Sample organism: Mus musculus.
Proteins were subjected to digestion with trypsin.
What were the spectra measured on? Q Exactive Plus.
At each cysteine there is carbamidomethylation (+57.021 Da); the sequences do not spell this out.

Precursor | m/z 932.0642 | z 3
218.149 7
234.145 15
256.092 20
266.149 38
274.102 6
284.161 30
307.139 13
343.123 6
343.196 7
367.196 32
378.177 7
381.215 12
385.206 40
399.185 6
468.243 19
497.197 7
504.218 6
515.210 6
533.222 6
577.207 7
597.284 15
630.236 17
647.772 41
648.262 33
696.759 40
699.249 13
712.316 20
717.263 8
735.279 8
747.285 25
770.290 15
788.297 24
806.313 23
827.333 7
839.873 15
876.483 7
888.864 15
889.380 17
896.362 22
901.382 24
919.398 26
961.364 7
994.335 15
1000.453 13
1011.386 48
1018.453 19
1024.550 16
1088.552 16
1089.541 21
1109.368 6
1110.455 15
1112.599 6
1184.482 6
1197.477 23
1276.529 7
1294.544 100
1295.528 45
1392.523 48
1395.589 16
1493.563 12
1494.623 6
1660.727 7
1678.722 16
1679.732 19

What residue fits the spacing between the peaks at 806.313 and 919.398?
That is a gap of 113.085, so it matches leucine or isoleucine (L/I) (residue mass 113.084).

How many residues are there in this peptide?
A total of 27 residues.

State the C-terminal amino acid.
The residue is lysine (K).

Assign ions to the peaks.
234.145 = y2+, 256.092 = b3-H2O+, 266.149 = int. VPS-H2O, 274.102 = b3+, 284.161 = int. VPS, 343.123 = b4-H2O+, 343.196 = int. ASAI, 381.215 = y3+, 385.206 = int. PSVT, 399.185 = int. PSVD, 468.243 = y4+, 577.207 = b6+, 597.284 = y5+, 630.236 = b7-H2O+, 647.772 = y12-H3PO4++, 696.759 = y12++, 712.316 = y6+, 717.263 = b8-H2O+, 735.279 = b8+, 747.285 = y13++, 788.297 = b9-H2O+, 806.313 = b9+, 827.333 = y7+, 839.873 = y16-H3PO4++, 888.864 = y16++, 896.362 = y8-H3PO4+, 901.382 = b10-H2O+, 919.398 = b10+, 994.335 = y8+, 1000.453 = b11-H2O+, 1011.386 = y9-H3PO4+, 1018.453 = b11+, 1109.368 = y9+, 1110.455 = y10-H3PO4+, 1197.477 = y11-H3PO4+, 1294.544 = y12-H3PO4+, 1392.523 = y12+, 1395.589 = y13-H3PO4+, 1493.563 = y13+, 1678.722 = y16-H3PO4+, 1679.732 = y16-H3PO4+ M+1

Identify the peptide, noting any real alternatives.
DSASDTASAIVPSVTPSVDS[Phospho]DDESFSK
Reliability: 0.99

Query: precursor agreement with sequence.
-1.6 ppm, based on a calculated m/z of 932.0657.